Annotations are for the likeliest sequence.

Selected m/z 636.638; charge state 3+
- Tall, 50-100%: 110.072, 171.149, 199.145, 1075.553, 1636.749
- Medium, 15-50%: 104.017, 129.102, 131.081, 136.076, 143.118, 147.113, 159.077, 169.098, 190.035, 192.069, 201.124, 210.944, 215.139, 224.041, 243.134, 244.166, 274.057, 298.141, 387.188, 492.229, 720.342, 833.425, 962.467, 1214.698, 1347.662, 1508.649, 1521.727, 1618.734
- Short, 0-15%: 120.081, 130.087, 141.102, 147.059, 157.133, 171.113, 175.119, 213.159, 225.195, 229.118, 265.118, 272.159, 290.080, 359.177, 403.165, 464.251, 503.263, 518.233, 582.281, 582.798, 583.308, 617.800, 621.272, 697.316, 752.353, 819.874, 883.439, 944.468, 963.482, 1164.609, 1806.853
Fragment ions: 175.119 (y1 +R); 1806.853 (y15); 1618.734 (b14); 136.076 (imm Y)
First choice: TTNIKMGKEYYGTMDR 55%
Measured neutral mass: 1906.892 Da

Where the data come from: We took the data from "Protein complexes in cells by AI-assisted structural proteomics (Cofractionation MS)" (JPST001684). The specimen is from Bacillus subtilis subsp. subtilis str. 168. Experimental condition: strain: 168. Protein digestion was performed with trypsin. Tandem mass spectra were obtained on Q Exactive.